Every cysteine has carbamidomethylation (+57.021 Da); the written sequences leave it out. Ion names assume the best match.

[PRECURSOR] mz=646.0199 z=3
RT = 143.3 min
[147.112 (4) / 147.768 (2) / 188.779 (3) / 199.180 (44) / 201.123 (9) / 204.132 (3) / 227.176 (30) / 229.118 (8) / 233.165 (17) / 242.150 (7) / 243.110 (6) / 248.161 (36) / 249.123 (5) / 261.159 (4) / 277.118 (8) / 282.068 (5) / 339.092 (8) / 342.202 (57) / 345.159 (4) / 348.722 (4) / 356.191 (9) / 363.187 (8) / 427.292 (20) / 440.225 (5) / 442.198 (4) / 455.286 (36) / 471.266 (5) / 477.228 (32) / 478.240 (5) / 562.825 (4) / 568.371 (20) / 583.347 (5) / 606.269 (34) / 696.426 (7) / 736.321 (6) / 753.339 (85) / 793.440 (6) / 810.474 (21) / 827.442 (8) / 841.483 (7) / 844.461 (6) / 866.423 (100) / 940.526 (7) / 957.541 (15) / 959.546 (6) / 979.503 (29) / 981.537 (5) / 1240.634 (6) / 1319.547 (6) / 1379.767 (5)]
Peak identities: y7 (866.423), y6 (753.339), b3 (342.202), a2 (199.180), b4 (455.286), y2 (248.161), y5 (606.269), y4 (477.228), b2 (227.176), y8 (979.503), b7 (810.474), b5 (568.371), a4 (427.292), internal FI-CO (233.165), b8 (957.541), internal IQN (356.191), internal LD-CO (201.123), internal LD (229.118), internal FE (277.118), y3 (363.187), b8-NH3 (940.526), b6 (696.426), internal IQ (242.150), b7-NH3 (793.440), internal QN (243.110), y10 (1240.634), y6-NH3 (736.321), internal FE-CO (249.123), y1 (147.112), internal FI (261.159)
Peptide candidates:
1) LLDIIQNFIIFENDTK, secure
Precursor mass error: +1.3 ppm; Cleavages seen: 14 of 15; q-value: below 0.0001; Protein match: Type I restriction enzyme endonuclease subunit (hsdR, Q6MH63); Protein positions: 292-307; Organism: Bdellovibrio bacteriovorus; Neutral mass: 1935.038 Da

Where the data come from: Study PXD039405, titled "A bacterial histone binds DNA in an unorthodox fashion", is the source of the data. Protein digestion was performed with trypsin. Peptide fragmentation: HCD.